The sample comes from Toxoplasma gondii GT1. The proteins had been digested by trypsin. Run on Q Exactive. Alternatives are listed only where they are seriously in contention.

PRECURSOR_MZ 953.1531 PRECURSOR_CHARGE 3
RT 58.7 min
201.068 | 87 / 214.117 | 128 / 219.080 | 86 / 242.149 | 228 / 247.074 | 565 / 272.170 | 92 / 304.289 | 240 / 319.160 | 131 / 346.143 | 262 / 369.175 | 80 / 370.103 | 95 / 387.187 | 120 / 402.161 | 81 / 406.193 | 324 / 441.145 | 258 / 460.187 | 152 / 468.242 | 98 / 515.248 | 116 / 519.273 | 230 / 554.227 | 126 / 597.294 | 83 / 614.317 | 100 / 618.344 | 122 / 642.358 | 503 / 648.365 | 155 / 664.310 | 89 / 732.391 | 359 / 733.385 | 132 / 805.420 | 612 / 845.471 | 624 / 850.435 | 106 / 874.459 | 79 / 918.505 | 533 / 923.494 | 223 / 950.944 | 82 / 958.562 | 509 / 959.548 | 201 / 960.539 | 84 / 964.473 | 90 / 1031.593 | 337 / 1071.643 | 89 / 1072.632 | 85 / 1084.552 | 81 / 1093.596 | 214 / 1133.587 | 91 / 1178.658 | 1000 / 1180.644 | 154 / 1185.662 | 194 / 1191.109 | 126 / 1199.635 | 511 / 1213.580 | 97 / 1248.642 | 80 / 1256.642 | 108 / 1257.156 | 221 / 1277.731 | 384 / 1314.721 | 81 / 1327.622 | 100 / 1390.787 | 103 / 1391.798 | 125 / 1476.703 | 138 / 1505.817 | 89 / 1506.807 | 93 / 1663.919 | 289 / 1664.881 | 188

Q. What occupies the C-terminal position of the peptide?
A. Lysine, symbol K.

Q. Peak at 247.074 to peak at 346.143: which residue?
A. Subtraction gives 99.069, which matches the residue mass of valine (V) (99.068).

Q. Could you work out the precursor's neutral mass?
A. It is 2856.437 Da, since (m/z − 1.00728) × 3 gives that value.

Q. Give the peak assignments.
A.
845.471 y8
247.074 b2
1199.635 y22(2+)
958.562 y9
732.391 y7
406.193 y4
346.143 b3
519.273 y5
1093.596 y20(2+)
1185.662 y11
460.187 b4
319.160 y3
1191.109 y22-NH3(2+)
618.344 y6
1256.642 y23(2+)
1071.643 y10
219.080 a2
1314.721 y12
369.175 internal-PDGV

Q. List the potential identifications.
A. MDVNPDGVRIPDAYENLLLNVLSGDK 99%
Probably co-isolated: IQSADLVFLLYPIAEGR (2+, m/z 953.03): b2 242.149, b5 515.248, y6 642.358, y7 805.420, b8 874.459, y8 918.505, y9 1031.593, y10 1178.658, y11 1277.731